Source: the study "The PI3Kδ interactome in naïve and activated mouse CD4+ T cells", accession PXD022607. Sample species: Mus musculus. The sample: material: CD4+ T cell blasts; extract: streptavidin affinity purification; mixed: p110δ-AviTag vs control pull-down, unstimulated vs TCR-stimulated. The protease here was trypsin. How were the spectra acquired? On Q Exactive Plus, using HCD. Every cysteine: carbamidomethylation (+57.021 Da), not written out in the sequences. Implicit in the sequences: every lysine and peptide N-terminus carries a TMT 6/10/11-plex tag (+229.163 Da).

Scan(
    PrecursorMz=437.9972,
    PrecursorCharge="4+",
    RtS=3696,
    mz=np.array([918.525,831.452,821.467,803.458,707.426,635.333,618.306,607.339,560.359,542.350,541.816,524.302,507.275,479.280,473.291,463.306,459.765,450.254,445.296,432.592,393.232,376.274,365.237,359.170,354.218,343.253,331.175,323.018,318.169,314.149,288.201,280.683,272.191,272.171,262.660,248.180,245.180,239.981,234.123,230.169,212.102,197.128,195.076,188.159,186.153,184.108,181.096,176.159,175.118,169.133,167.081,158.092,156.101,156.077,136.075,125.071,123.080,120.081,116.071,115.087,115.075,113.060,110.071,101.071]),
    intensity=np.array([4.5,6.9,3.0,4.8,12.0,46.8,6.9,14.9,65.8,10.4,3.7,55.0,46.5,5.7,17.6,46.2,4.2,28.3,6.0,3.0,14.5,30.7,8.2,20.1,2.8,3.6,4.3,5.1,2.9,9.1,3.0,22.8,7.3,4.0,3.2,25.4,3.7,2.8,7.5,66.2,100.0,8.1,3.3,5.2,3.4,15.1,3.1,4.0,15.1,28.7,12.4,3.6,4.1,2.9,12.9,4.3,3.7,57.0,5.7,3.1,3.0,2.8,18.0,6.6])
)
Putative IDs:
* YGGQPVPNFPSK (confident)
Backbone bonds with an ion: 10 of 11
Protein match: Filamin-A (Flna, Q8BTM8)
Species: Mus musculus
Observed mass: 1747.960 Da
Explained peaks:
  101.071 imm Q
  120.081 imm F
  136.075 imm Y
  169.133 int PV-28
  184.108 int PN-28
  197.128 int PV
  212.102 int PN
  230.169 cleaved tag
  272.171 y(3)-17^2+
  280.683 y(3)^2+
  354.218 y(4)^2+
  359.170 int PNF
  365.237 a(1)
  376.274 y(1)
  393.232 b(1)
  445.296 y(2)-18
  450.254 b(2)
  459.765 y(6)^2+
  463.306 y(2)
  479.280 a(3)
  507.275 b(3)
  542.350 y(3)-18
  560.359 y(3)
  607.339 a(4)
  618.306 b(4)-17
  635.333 b(4)
  707.426 y(4)
  803.458 y(5)-18
  821.467 y(5)
  831.452 b(6)
  918.525 y(6)